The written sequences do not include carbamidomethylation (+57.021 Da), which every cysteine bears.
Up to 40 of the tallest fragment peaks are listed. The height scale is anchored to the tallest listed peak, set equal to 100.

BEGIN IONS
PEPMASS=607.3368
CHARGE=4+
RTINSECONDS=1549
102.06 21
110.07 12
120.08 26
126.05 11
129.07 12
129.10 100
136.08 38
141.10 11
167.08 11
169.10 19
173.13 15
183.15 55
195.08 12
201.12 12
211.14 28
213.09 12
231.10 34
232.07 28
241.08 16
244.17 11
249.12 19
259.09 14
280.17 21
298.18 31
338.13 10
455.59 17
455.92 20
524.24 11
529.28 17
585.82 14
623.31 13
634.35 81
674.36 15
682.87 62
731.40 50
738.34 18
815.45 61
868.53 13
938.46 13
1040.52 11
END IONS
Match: EEPLSLKPAPPPISGPGYRPRPA (0.90)
Calculated mass: 2425.3118 Da | Error: +2.6 ppm | Explained intensity: 66% | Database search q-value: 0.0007 | Source protein: Fibrinogen beta chain (FGB, F6PH38) | Protein positions: 58-80 | Species: Equus caballus | Observed mass: 2425.318 Da | Peptide ends: one end was not made by the enzyme | Order not fixed by the main ion series: P3-K7, P8-A9, S14-A23
Fragment annotation: 634.35 [y12^2+]; 682.87 [y13^2+]; 815.45 [y16^2+]; 183.15 [internal-PL-CO]; 731.40 [y14^2+]; 136.08 [immonium Y]; 231.10 [a2]; 298.18 [internal-PLS]; 211.14 [internal-PL]; 102.06 [a1]; 280.17 [internal-PLS-H2O]; 455.92 [y13^3+ isotope]; 169.10 [y2-H2O]; 455.59 [y13^3+]; 529.28 [y10^2+]; 241.08 [b2-H2O]; 173.13 [internal-LS-CO]; 674.36 [y13-NH3^2+]; 585.82 [y11^2+]; 259.09 [b2]; 201.12 [internal-LS]; 1040.52 [y10-NH3]; 338.13 [b3-H2O]

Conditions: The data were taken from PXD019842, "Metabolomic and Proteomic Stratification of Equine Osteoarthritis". The sample was sourced from Equus caballus. Recorded for this sample: material: synovial fluid; extract: ProteoMiner depleted. Digestion was done with trypsin. Spectrometer: Q Exactive.